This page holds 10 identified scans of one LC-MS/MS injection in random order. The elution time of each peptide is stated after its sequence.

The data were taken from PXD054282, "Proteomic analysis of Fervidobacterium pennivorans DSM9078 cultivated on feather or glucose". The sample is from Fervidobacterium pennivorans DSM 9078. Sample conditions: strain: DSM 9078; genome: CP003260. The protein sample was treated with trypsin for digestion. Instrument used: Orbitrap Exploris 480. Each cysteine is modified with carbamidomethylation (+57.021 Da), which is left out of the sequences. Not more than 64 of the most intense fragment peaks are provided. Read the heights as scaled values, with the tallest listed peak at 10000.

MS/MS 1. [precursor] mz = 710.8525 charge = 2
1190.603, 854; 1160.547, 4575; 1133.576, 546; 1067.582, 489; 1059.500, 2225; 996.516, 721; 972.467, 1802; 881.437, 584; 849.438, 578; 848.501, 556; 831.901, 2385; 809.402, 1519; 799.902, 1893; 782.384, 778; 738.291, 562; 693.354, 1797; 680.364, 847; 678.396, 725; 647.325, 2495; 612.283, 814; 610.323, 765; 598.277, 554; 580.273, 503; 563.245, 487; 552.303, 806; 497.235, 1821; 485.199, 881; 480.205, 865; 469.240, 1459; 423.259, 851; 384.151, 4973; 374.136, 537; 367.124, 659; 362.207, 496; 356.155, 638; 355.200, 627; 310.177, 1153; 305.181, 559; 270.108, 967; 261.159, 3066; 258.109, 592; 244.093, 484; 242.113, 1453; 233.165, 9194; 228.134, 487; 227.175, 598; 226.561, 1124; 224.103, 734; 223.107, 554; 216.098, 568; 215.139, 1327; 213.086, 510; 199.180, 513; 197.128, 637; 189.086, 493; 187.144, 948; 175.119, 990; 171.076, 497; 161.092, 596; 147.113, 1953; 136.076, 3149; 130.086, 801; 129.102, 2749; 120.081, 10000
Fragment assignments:
y1 +K	147.113
y2 +Y	310.177
y3 +L	423.259
y4 +Q[+0.9840]	552.303
y5 +Q	680.364
y6 +E	809.402
y7 +Y	972.467
y8 +S	1059.500
y9 +T	1160.547
b2 +FL	261.159
b3 +T	362.207
y1-H2O	129.102
y1-NH3	130.086
a2	233.165
internal TS-CO	161.092
internal TS-H2O	171.076
internal LT-CO	187.144
internal TS	189.086
internal LT-H2O	197.128
internal LT	215.139
internal EQ	258.109
imm F	120.081
imm Y	136.076
Top candidate: FLTSYEQQ[+0.9840]LYK, 90%; FLTSYEQ[+0.9840]QLYK, 5%
Elution time: 64.4 minutes

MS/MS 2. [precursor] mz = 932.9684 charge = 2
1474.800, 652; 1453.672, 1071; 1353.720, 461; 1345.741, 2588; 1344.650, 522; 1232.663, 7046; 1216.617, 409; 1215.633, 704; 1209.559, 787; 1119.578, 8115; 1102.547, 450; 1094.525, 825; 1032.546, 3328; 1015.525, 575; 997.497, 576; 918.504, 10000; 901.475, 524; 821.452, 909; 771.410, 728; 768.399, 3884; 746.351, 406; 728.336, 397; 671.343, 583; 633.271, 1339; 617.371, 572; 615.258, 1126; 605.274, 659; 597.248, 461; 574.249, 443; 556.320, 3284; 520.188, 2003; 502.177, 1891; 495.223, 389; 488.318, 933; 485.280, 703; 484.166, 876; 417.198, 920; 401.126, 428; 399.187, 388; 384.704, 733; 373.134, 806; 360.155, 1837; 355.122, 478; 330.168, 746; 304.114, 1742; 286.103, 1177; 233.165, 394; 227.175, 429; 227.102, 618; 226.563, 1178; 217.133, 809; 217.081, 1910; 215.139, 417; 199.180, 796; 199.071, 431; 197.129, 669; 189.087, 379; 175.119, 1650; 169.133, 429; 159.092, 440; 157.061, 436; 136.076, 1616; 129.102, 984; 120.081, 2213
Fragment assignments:
y1 +R	175.119
y4 +SLL	488.318
y7 +GFE	821.452
y8 +P	918.504
y9 +N	1032.546
y10 +S	1119.578
y11 +L	1232.663
y12 +I	1345.741
y13 +E	1474.800
b2 +TD	217.081
b3 +S	304.114
b5 +SE	520.188
b6 +I	633.271
b7 +L	746.351
y8-NH3	901.475
y9-NH3	1015.525
y10-NH3	1102.547
y11-NH3	1215.633
b2-H2O	199.071
b3-H2O	286.103
b4-H2O	373.134
b5-H2O	502.177
b6-H2O	615.258
a2	189.087
a6	605.274
internal IL-CO	199.180
internal IL	227.175
internal SEI	330.168
internal SSEI	417.198
imm F	120.081
Top candidate: TDSSEILSNPGFESLLR, 99%
Elution time: 91.3 minutes

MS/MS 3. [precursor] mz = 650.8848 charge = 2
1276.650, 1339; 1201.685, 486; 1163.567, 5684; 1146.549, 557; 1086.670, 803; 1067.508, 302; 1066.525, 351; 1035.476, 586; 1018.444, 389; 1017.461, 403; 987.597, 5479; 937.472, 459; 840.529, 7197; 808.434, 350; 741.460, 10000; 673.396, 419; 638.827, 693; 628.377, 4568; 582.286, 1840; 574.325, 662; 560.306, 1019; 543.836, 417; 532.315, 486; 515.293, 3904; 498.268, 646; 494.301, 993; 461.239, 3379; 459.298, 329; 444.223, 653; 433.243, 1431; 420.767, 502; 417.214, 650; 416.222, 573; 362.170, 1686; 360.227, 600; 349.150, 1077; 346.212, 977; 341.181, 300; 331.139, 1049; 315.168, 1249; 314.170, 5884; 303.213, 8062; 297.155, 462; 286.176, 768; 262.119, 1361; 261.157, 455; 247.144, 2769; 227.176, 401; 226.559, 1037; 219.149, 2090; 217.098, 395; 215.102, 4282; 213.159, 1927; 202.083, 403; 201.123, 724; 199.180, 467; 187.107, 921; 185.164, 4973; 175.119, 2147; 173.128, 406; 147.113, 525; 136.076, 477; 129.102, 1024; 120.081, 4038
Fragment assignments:
y1 +R	175.119
y2 +K	303.213
y4 +PD	515.293
y5 +L	628.377
y6 +I	741.460
y7 +V	840.529
y7++	420.767
y8 +F	987.597
y8++	494.301
y9 +V	1086.670
y9++	543.836
y10 +D	1201.685
b2 +VD	215.102
b3 +V	314.170
b4 +F	461.239
b5 +V	560.306
b6 +I	673.396
y4-NH3	498.268
a2	187.107
a3	286.176
a4	433.243
a5	532.315
internal VI-CO	185.164
internal IL-CO	199.180
internal VI	213.159
internal VF-CO	219.149
internal IL	227.176
internal VF	247.144
internal PDK	341.181
internal VFV	346.212
internal FVI	360.227
internal DVF	362.170
internal VFVI	459.298
imm F	120.081
Top candidate: VDVFVILPDKR, 99%
Elution time: 80.2 minutes

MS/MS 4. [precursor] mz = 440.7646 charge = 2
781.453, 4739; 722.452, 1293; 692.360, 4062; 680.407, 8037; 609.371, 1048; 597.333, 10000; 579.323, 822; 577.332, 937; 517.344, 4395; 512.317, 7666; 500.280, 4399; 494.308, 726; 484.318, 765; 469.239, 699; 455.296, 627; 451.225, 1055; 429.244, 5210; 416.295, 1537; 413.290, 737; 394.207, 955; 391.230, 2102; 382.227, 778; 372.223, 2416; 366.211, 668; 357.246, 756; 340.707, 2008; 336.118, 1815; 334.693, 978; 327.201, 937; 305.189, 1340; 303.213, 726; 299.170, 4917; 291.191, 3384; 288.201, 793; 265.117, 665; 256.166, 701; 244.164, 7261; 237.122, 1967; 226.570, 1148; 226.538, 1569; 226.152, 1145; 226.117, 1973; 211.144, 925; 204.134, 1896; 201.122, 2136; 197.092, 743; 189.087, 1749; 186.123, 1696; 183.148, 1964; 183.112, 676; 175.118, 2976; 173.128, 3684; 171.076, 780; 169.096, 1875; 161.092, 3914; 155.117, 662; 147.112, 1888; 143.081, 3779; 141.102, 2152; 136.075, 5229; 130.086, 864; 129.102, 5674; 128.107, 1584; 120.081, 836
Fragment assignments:
y1 +R	175.118
y2 +K	303.213
y3 +I	416.295
y4 +T	517.344
y5 +Y	680.407
y5++	340.707
y6 +T	781.453
y6++	391.230
b2 +VT	201.122
y6-H2O++	382.227
b2-H2O	183.112
a2	173.128
imm Y	136.075
Top candidate: VTYTIKR, 99%
Elution time: 31.4 minutes

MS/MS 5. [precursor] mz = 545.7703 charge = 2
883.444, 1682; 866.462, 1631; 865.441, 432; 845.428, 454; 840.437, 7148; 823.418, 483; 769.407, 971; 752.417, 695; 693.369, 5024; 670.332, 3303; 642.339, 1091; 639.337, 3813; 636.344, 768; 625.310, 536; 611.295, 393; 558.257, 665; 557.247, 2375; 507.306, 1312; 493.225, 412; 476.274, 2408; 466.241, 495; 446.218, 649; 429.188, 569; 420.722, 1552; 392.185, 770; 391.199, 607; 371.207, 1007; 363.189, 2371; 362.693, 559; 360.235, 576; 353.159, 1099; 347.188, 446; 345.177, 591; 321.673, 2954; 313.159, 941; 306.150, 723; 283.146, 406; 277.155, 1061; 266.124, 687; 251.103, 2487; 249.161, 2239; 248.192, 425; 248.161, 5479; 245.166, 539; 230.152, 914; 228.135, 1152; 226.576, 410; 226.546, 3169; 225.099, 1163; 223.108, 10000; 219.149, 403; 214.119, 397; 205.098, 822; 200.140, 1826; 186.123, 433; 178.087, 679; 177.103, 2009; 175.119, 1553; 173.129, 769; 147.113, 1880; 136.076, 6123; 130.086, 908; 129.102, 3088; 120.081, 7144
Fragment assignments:
y1 +R	175.119
y3 +GK	360.235
y4 +F	507.306
y5 +E	636.344
y6 +G	693.369
y6++	347.188
y7 +F	840.437
y7++	420.722
b2 +SY	251.103
y7-NH3	823.418
a2	223.108
internal FG-CO	177.103
internal GK	186.123
internal FG	205.098
imm F	120.081
imm Y	136.076
Top candidate: SYFGEFGKR, 99%
Elution time: 65.1 minutes

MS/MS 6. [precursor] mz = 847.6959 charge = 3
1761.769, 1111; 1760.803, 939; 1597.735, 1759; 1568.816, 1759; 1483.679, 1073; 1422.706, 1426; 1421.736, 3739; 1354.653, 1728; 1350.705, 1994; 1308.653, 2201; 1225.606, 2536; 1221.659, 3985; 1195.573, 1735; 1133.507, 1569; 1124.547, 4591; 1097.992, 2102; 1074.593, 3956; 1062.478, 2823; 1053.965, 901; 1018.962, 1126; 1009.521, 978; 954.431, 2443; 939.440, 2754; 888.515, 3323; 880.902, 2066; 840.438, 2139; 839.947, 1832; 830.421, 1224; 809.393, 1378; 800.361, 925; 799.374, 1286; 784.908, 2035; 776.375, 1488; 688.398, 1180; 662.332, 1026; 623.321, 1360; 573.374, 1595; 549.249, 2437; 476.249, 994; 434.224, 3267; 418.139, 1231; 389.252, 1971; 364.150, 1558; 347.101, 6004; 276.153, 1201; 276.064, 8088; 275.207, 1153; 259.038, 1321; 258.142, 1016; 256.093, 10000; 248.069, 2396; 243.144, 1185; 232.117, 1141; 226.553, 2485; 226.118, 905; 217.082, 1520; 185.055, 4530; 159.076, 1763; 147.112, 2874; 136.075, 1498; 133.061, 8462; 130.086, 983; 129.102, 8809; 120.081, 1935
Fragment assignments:
y1 +K	147.112
y2 +E	276.153
y4 +GT	434.224
y5 +D	549.249
y6 +I	662.332
y7 +N	776.375
y8 +Y	939.440
y10 +GK	1124.547
y11 +T	1225.606
y12 +E	1354.653
y13 +E	1483.679
y14 +N	1597.735
y14++	799.374
y15 +Y	1760.803
y15++	880.902
y16++ +F	954.431
y17++ +E	1018.962
y18++ +S	1062.478
y19++ +A	1097.992
y20++ +A	1133.507
b2 +DC	276.064
b3 +A	347.101
b4 +A	418.139
y1-H2O	129.102
y1-NH3	130.086
y2-H2O	258.142
y18-NH3++	1053.965
a2	248.069
internal AS	159.076
internal SE	217.082
internal SEF	364.150
imm F	120.081
imm Y	136.075
Top candidate: DCAASEFYNEETGKYNIDGTEK, 99%
Elution time: 60.2 minutes

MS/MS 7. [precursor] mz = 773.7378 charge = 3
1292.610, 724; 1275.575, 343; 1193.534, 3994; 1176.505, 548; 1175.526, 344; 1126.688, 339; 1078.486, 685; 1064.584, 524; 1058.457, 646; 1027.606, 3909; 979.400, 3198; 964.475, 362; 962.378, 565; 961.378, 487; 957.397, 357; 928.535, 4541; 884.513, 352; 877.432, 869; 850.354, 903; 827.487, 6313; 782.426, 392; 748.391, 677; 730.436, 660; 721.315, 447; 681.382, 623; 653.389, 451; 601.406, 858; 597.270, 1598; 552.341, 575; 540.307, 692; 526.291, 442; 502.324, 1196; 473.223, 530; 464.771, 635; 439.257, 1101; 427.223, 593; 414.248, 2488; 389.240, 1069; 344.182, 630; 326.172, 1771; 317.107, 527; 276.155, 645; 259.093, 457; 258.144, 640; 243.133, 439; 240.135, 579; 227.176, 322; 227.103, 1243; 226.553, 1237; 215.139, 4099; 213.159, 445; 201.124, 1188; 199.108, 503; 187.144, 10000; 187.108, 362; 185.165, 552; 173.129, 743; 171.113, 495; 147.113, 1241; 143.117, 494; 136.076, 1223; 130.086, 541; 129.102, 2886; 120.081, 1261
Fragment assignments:
y1 +K	147.113
y2 +E	276.155
y3 +L	389.240
y4 +L	502.324
y6 +EV	730.436
y7 +P	827.487
y7++	414.248
y8 +T	928.535
y8++	464.771
y9 +V	1027.606
b2 +TL	215.139
b3 +E	344.182
b4 +E	473.223
b6 +KF	748.391
b7 +E	877.432
b10 +SND	1193.534
b10++	597.270
b11 +V	1292.610
y1-H2O	129.102
y1-NH3	130.086
y2-H2O	258.144
b3-H2O	326.172
b10-H2O	1175.526
b10-NH3	1176.505
b11-NH3	1275.575
a2	187.144
internal TP-CO	171.113
internal VT-CO	173.129
internal VL-CO	185.165
internal TP	199.108
internal VT	201.124
internal VL	213.159
internal PE	227.103
internal LL	227.176
internal LE	243.133
internal EE	259.093
internal SND	317.107
internal VTPE	427.223
internal PEVL	439.257
internal PEVLL	552.341
internal PEVLLE	681.382
imm F	120.081
Top candidate: TLEEKFESNDVVTPEVLLEK, 99%
Elution time: 78.0 minutes

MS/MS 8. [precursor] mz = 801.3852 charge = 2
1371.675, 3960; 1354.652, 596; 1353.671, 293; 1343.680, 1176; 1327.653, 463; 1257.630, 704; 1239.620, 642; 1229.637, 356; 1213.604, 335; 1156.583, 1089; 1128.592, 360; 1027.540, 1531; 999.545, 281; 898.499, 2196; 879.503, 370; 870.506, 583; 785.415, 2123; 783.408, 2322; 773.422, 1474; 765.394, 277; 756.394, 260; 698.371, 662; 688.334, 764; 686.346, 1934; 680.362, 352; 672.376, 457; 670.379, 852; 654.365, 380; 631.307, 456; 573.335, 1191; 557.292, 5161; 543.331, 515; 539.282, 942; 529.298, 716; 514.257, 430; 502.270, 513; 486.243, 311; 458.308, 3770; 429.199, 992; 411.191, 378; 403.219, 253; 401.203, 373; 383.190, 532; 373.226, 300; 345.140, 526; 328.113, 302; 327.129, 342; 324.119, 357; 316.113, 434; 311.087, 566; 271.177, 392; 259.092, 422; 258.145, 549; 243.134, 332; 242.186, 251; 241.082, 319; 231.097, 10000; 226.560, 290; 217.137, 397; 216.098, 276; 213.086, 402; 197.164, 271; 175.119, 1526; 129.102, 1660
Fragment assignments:
y2 +PD	231.097
y3 +N	345.140
b6	686.346
b7 +V	785.415
b8 +I	898.499
b9 +E	1027.540
b10 +E	1156.583
b11 +T	1257.630
b12 +N	1371.675
y2-H2O	213.086
y3-H2O	327.129
y3-NH3	328.113
b11-H2O	1239.620
b12-H2O	1353.671
b12-NH3	1354.652
a8	870.506
a9	999.545
a10	1128.592
a11	1229.637
a12	1343.680
internal TN	216.098
internal EE-H2O	241.082
internal IE	243.134
internal EE	259.092
Top candidate: VRDSIDVIEETNPD, 99%
Elution time: 55.9 minutes

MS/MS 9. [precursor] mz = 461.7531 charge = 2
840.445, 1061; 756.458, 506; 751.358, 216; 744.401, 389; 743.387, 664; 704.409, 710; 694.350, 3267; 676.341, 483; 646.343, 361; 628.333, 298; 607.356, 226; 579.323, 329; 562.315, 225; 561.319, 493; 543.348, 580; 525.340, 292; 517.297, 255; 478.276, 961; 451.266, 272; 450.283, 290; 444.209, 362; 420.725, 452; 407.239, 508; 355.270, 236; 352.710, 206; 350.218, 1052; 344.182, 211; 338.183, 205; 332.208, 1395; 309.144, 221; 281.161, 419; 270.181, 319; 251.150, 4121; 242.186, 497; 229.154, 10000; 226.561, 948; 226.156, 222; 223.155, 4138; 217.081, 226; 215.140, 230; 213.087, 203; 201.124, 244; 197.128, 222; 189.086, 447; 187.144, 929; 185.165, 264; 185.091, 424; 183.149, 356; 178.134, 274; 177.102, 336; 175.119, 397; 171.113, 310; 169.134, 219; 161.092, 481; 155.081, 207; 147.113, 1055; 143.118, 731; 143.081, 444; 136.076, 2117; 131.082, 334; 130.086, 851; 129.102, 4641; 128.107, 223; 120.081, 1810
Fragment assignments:
y2 +PL	229.154
y3 +D	344.182
b2 +HI	251.150
b3 +V	350.218
b4 +G	407.239
b5 +A	478.276
b6 +T	579.323
b7 +D	694.350
b3-H2O	332.208
b6-H2O++	281.161
b7-H2O	676.341
a2	223.155
a5	450.283
internal DP-CO	185.091
internal TD-CO	189.086
internal DP	213.087
internal TD	217.081
internal IVG	270.181
Top candidate: HIVGATDPL, 99%
Elution time: 43.6 minutes

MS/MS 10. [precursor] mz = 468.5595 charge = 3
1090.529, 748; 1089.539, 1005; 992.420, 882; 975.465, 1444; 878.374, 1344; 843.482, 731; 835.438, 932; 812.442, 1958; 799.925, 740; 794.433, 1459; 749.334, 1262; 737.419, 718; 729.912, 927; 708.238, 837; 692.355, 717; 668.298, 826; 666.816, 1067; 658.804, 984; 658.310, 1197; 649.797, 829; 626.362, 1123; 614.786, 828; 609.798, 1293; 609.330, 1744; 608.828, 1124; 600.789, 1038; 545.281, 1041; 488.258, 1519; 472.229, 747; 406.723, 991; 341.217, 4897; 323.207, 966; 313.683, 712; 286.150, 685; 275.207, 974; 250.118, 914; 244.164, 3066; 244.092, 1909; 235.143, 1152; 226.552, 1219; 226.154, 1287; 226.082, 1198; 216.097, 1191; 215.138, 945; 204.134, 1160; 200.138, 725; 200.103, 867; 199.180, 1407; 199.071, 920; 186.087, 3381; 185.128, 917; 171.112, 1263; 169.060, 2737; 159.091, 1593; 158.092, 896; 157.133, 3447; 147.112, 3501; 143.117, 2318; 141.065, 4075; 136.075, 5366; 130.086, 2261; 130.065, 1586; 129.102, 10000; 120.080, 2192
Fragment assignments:
y1 +K	147.112
y2 +P	244.164
y3 +P	341.217
y3++	171.112
y5 +RE	626.362
y5++	313.683
y6 +W	812.442
y6++	406.723
y7++ +Y	488.258
y8 +N	1089.539
y8++	545.281
y9++ +E	609.798
y10++ +N	666.816
b2 +AN	186.087
y1-H2O	129.102
y1-NH3	130.086
y2-H2O	226.154
y3-H2O	323.207
y5-NH3	609.330
y6-H2O	794.433
y9-H2O++	600.789
y10-NH3++	658.310
b2-NH3	169.060
a2	158.092
internal NE-CO	216.097
internal NE-H2O	226.082
internal NE	244.092
internal RE	286.150
internal WRE	472.229
imm Y	136.075
imm W	159.091
Top candidate: ANENYWREPPK, 99%
Elution time: 27.9 minutes